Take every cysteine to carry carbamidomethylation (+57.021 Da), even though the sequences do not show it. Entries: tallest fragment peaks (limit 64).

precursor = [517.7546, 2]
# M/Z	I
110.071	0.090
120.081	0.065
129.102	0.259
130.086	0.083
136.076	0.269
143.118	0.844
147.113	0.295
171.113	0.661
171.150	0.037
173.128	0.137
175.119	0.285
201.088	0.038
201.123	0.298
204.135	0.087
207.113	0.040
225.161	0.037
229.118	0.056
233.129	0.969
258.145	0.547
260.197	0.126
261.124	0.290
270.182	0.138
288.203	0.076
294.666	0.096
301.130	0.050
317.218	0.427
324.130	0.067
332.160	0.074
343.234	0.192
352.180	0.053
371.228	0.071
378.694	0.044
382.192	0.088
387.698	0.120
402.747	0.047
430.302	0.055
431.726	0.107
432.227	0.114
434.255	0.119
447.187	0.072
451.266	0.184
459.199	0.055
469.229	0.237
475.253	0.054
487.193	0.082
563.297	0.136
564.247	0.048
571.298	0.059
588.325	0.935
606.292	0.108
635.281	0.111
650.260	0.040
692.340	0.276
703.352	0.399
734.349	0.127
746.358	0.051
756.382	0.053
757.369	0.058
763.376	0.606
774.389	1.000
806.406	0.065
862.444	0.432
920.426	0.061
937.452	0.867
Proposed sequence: PYADHYLR [very high, 99%]
Theoretical neutral mass: 1033.4981 Da
Cleavages seen: 7 of 7
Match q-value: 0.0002
Fragment matches: [(175.119, "y1"), (288.203, "y2"), (451.266, "y3"), (588.325, "y4"), (294.666, "y4²⁺"), (703.352, "y5"), (352.180, "y5²⁺"), (774.389, "y6"), (387.698, "y6²⁺"), (937.452, "y7"), (469.229, "y7²⁺"), (261.124, "b2"), (332.160, "b3"), (447.187, "b4"), (571.298, "y4-NH3"), (756.382, "y6-H2O"), (757.369, "y6-NH3"), (378.694, "y6-H2O²⁺"), (920.426, "y7-NH3"), (233.129, "a2"), (301.130, "HY internal"), (324.130, "ADH internal"), (487.193, "YADH internal"), (110.071, "H immonium"), (136.076, "Y immonium")]

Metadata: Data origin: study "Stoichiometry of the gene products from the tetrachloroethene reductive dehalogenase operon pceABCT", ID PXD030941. In terms of species, the sample is from Dehalobacter restrictus. The protein sample was treated with trypsin for digestion. Instrument: Orbitrap Exploris 480; fragmentation: HCD.